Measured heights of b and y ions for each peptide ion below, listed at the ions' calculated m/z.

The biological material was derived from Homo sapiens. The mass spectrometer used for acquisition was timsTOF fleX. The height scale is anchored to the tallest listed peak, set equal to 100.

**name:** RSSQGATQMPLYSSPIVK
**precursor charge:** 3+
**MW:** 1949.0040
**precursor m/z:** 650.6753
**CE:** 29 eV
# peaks
816.396   8 [b8]
906.529   22 [y8]
947.436   47 [b9]
1003.582   100 [y9]
1134.623   23 [y10]
//

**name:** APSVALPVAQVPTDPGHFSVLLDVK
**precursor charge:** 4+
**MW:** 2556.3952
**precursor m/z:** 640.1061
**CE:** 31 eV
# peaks
735.440   48 [b8]
911.989   32 [y17 2+]
920.545   48 [y8]
934.536   100 [b10]
1033.604   13 [b11]
1057.604   74 [y9]
//

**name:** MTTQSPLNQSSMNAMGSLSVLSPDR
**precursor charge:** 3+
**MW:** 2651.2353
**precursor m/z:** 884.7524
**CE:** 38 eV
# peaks
890.422   100 [y17 2+]
1030.553   100 [y10]
1161.593   47 [y11]
1232.630   51 [y12]
//

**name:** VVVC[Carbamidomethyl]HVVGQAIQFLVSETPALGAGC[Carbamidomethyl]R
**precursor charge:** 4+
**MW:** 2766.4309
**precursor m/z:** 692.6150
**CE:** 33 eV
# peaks
401.205   19 [y8 2+]
801.404   19 [y8]
803.406   94 [y15 2+]
859.948   100 [y16 2+]
902.451   21 [y9]
978.519   79 [b9]
1031.494   100 [y10]
1049.556   43 [b10]
//

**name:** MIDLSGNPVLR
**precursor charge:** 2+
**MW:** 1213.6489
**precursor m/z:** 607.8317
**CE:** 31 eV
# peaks
560.275   18 [b5]
655.389   23 [y6]
927.460   19 [b9]
970.532   100 [y9]
1040.544   17 [b10]
1083.616   10 [y10]
//

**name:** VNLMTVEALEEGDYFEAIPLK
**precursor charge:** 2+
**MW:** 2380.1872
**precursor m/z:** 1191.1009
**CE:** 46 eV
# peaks
817.482   29 [y7]
971.523   55 [b9]
1095.572   61 [y9]
1100.566   59 [b10]
1152.594   54 [y10]
1281.636   100 [y11]
1286.630   96 [b12]
//

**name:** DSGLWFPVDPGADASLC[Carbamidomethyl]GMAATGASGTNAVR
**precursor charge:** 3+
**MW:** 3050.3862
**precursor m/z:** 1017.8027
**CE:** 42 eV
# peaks
775.406   38 [y8]
803.372   42 [b7]
832.427   66 [y9]
847.901   97 [y18 2+]
902.441   88 [b8]
905.415   58 [y19 2+]
933.475   51 [y10]
940.933   77 [y20 2+]
1004.512   63 [y11]
1017.468   35 [b9]
1017.970   95 [y22 2+]
1075.484   18 [y23 2+]
1075.549   23 [y12]
1125.018   100 [y24 2+]
1173.544   52 [y25 2+]
//

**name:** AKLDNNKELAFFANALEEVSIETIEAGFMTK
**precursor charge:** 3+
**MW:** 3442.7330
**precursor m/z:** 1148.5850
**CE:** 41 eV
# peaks
880.970   84 [b16 2+]
896.455   37 [y8]
997.502   39 [y9]
1010.013   64 [b18 2+]
1026.558   53 [b9]
1059.547   100 [b19 2+]
1103.063   64 [b20 2+]
1126.545   64 [y10]
1274.650   89 [b23 2+]
//

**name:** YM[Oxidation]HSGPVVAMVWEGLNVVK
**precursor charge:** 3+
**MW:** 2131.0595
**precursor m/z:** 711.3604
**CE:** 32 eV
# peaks
535.197   35 [b4]
672.871   100 [y12 2+]
689.271   78 [b6]
887.408   28 [b8]
894.416   33 [b16 2+]
943.950   40 [b17 2+]
944.520   44 [y8]
958.445   60 [b9]
1043.588   71 [y9]
1089.486   15 [b10]
1188.554   26 [b11]
//

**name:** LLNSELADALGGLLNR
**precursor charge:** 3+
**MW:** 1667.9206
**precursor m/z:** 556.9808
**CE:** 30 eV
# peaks
778.426   100 [y15 2+]
856.441   64 [b8]
927.478   48 [b9]
928.521   23 [y9]
999.558   38 [y10]
//